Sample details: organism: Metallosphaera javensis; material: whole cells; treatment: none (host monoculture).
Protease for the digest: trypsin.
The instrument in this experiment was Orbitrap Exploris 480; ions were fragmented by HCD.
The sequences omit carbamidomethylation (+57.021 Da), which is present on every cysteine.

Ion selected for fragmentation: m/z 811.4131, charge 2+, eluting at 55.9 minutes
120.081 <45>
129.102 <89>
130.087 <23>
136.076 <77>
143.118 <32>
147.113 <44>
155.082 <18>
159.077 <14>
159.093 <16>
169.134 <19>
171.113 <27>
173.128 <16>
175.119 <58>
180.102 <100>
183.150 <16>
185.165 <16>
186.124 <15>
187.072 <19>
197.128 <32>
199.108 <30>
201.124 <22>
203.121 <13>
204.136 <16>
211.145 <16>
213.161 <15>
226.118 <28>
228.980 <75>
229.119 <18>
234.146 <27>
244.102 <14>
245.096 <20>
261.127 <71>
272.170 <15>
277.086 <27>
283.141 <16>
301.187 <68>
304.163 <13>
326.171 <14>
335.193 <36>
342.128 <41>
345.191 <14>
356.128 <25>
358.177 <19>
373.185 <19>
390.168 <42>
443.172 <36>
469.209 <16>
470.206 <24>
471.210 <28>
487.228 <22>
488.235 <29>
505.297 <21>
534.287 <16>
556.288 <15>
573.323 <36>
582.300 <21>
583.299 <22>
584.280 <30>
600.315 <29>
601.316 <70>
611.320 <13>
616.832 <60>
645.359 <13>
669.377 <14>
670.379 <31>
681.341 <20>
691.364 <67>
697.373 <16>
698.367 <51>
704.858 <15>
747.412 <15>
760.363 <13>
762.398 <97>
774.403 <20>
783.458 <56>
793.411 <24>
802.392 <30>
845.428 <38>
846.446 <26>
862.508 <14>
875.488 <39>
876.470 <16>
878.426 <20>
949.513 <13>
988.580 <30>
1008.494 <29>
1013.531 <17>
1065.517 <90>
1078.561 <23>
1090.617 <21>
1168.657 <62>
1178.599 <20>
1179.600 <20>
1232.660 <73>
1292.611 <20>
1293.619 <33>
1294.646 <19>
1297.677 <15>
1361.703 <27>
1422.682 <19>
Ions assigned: y1+ at 147.113; y2+ at 234.146; y3+ at 335.193; y5+ at 505.297; y7+ at 691.364; y8+ at 762.398; y9+ at 875.488; y10+ at 988.580; y12+ at 1232.660; y12++ at 616.832; y13+ at 1361.703; b2+ at 261.127; b3+ at 390.168; b4+ at 487.228; y1-H2O+ at 129.102; y1-NH3+ at 130.087; y8-NH3++ at 373.185; y12-CH4SO+ at 1168.657; b2-CH4SO+ at 197.128; b3-CH4SO+ at 326.171; b4-H2O+ at 469.209
Top hit: IM[Oxidation]EPM[Oxidation]LLAGEGITSK 99%
Mods: oxidation on M2 and oxidation on M5
Calculated monoisotopic mass: 1620.8103 Da
Precursor mass error: +0.8 ppm
Share of listed intensity explained: 30%
Backbone bonds with an ion: 11 of 14
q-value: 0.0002
Order not fixed by the main ion series: I1-M2, G9-E10, G11-I12